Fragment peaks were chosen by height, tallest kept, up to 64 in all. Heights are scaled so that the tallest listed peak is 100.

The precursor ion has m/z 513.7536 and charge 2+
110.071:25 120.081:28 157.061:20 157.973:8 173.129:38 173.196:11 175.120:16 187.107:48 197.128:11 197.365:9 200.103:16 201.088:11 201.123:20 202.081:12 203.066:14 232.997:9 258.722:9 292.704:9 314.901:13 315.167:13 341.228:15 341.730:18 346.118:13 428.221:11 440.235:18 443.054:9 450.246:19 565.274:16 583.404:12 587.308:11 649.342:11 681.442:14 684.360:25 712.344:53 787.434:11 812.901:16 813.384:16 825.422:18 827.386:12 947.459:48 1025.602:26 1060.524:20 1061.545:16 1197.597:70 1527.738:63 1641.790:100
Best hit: SVGAFENFR - very high, 98%
Modified residues: none; Monoisotopic mass: 1025.4930 Da; Precursor error: -0.4 ppm; Explained intensity: 18%; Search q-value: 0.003; Protein match: RNA-binding protein 12B (RBM12B, Q8IXT5); Organism: Homo sapiens; Termini: one end was not made by the enzyme; Order taken from the database: S1-V2, G3-A4, E6-F8
Labelled peaks:
110.071 25 n/a
120.081 28 immonium F
157.061 20 n/a
157.973 8 n/a
173.129 38 n/a
173.196 11 n/a
175.120 16 y(1)+
187.107 48 b(2)+
197.128 11 n/a
197.365 9 n/a
200.103 16 n/a
201.088 11 n/a
201.123 20 n/a
202.081 12 n/a
203.066 14 n/a
232.997 9 n/a
258.722 9 n/a
292.704 9 n/a
314.901 13 n/a
315.167 13 b(4)+
341.228 15 n/a
341.730 18 n/a
346.118 13 n/a
428.221 11 n/a
440.235 18 n/a
443.054 9 n/a
450.246 19 n/a
565.274 16 y(4)+
583.404 12 n/a
587.308 11 n/a
649.342 11 n/a
681.442 14 n/a
684.360 25 n/a
712.344 53 y(5)+
787.434 11 n/a
812.901 16 n/a
813.384 16 n/a
825.422 18 n/a
827.386 12 n/a
947.459 48 n/a
1025.602 26 n/a
1060.524 20 n/a
1061.545 16 n/a
1197.597 70 n/a
1527.738 63 n/a
1641.790 100 n/a

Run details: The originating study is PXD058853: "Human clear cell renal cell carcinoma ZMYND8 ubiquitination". Sample organism: Homo sapiens. Sample details: strain: HEK293T; material: cell lysate immunoprecipitate; genotype: overexpression of tagged ZMYND8, ubiquitin and SPOP. Proteins were subjected to digestion with trypsin. The mass spectrometer was LTQ Orbitrap Elite. Note that fragments of known charge are reported as if singly charged.